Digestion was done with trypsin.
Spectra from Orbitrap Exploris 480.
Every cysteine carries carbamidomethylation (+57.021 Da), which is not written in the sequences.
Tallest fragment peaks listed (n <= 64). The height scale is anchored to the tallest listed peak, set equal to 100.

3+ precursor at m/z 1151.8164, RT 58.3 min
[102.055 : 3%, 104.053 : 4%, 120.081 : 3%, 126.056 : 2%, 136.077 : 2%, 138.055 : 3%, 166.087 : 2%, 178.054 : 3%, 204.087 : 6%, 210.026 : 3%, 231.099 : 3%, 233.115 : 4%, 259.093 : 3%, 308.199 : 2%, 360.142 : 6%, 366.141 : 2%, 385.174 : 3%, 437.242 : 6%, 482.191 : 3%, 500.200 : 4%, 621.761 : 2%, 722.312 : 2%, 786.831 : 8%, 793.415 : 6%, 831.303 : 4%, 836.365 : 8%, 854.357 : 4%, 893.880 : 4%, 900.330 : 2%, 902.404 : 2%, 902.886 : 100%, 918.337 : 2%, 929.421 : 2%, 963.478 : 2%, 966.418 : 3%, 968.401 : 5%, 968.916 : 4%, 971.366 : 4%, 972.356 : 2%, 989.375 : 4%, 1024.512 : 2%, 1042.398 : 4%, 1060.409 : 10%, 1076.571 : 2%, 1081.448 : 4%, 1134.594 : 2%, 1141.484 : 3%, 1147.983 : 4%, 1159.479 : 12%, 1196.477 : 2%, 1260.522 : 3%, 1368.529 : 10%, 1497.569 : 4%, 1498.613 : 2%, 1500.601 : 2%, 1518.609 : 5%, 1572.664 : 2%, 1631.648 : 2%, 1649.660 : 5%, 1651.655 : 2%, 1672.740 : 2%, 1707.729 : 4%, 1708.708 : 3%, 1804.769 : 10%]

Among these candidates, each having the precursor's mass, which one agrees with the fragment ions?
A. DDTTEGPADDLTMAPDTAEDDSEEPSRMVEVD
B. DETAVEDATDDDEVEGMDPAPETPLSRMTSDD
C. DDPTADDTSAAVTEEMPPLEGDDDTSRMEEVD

C, DDPTADDTSAAVTEEMPPLEGDDDTSRMEEVD. Matching the b and y ions to the spectrum gives 3 for A, 0 for B and 21 for C.

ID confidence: 0.99
Ions assigned: {"233.115": "y(2)", "966.418": "y(8)", "1081.448": "y(9)", "1196.477": "y(10)", "1368.529": "y(12)", "1497.569": "y(13)", "1707.729": "y(15)", "854.357": "y(15)(2+)", "1804.769": "y(16)", "902.886": "y(16)(2+)", "968.401": "y(17)(2+)", "1147.983": "y(20)(2+)", "500.200": "b(5)", "831.303": "b(8)", "918.337": "b(9)", "989.375": "b(10)", "1060.409": "b(11)", "1159.479": "b(12)", "1260.522": "b(13)", "1518.609": "b(15)", "1649.660": "b(16)", "893.880": "y(16)-18(2+)", "482.191": "b(5)-18", "900.330": "b(9)-18", "971.366": "b(10)-18", "1042.398": "b(11)-18", "1141.484": "b(12)-18", "1500.601": "b(15)-18", "1631.648": "b(16)-18", "231.099": "int. TE", "259.093": "int. EE", "308.199": "int. PPL", "360.142": "int. TEE", "385.174": "int. DPTA", "437.242": "int. PPLE", "102.055": "imm(E)", "104.053": "imm(M)"}